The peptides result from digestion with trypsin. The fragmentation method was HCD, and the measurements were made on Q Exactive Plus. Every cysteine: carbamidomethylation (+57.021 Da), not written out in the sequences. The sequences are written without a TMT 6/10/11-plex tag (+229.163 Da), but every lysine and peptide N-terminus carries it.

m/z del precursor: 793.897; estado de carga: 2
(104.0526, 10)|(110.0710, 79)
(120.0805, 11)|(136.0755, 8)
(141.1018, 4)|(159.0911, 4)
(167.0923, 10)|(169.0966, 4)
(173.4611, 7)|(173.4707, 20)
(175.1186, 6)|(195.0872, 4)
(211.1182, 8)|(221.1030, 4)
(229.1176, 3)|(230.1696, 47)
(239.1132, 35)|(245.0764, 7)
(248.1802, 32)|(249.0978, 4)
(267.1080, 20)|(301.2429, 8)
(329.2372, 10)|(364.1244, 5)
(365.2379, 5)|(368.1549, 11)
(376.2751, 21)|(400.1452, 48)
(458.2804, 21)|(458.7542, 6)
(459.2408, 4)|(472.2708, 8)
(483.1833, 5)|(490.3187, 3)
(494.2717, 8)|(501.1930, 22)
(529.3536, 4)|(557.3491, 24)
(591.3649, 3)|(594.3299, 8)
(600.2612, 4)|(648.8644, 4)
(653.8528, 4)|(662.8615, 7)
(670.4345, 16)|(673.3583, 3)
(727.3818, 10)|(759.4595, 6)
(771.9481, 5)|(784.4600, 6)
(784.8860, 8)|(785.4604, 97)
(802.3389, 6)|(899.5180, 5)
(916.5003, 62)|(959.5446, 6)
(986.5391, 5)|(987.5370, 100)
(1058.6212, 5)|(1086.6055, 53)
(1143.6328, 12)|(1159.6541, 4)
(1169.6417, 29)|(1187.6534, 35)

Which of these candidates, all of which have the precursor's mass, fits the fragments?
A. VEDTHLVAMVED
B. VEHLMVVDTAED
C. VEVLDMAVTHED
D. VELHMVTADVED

Answer: C
Matches among the b and y ions: 4 for A, 4 for B, 15 for C and 4 for D.

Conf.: 0.99
Interpreted peaks: M immonium 104.0526, H immonium 110.0710, internal TH-CO 211.1182, internal TH-H2O 221.1030, internal EV 229.1176, whole tag 230.1696, internal TH 239.1132, y2-H2O+ 245.0764, internal HE-H2O 249.0978, internal HE 267.1080, a1+ 301.2429, b1+ 329.2372, internal THE 368.1549, y3+ 400.1452, b2+ 458.2804, y4-H2O+ 483.1833, y4+ 501.1930, a3+ 529.3536, b3+ 557.3491, y5+ 600.2612, b10-H2O++ 653.8528, b10++ 662.8615, b4+ 670.4345, b11++ 727.3818, b5+ 785.4604, y7+ 802.3389, b6+ 916.5003, a7+ 959.5446, b7+ 987.5370, b8+ 1086.6055, a9+ 1159.6541, b9-H2O+ 1169.6417, b9+ 1187.6534